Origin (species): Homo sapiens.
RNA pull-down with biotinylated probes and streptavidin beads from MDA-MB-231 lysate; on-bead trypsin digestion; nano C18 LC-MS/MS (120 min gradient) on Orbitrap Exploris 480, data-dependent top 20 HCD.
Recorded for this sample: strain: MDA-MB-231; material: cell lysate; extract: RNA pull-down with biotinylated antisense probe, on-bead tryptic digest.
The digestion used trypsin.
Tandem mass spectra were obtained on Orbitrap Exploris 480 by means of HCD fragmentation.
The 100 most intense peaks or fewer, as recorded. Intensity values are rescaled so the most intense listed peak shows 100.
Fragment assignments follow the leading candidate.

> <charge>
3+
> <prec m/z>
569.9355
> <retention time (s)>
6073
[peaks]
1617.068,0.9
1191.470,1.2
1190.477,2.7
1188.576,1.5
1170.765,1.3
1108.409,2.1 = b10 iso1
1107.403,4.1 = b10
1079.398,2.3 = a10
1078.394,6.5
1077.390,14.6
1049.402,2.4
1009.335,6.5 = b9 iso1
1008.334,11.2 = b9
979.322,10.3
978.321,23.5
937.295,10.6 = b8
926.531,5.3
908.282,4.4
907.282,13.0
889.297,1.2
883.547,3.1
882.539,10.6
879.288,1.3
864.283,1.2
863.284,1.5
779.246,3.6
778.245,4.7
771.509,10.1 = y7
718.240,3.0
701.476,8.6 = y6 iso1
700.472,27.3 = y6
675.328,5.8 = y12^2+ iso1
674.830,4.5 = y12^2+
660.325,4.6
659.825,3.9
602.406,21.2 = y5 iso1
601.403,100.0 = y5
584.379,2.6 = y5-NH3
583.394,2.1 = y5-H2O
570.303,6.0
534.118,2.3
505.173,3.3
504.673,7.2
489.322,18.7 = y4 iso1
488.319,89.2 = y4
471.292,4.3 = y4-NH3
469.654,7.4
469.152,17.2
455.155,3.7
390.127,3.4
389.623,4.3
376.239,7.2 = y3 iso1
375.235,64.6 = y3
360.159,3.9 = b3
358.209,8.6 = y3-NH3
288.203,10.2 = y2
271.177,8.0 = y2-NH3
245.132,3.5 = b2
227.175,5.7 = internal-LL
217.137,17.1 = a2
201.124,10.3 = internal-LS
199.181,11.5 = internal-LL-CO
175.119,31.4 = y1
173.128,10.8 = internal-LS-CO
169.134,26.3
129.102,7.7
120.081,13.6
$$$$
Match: LMDPPSNEAVLLSIR with an iron(III) ion in place of three protons (+52.911 Da) (unlocalised)
Assignment confidence: 0.90
Could also be: none in contention
Protein: ATP-dependent DNA/RNA helicase DHX36 (DHX36, Q9H2U1); Position in protein: 658-672; Measured neutral mass: 1706.785 Da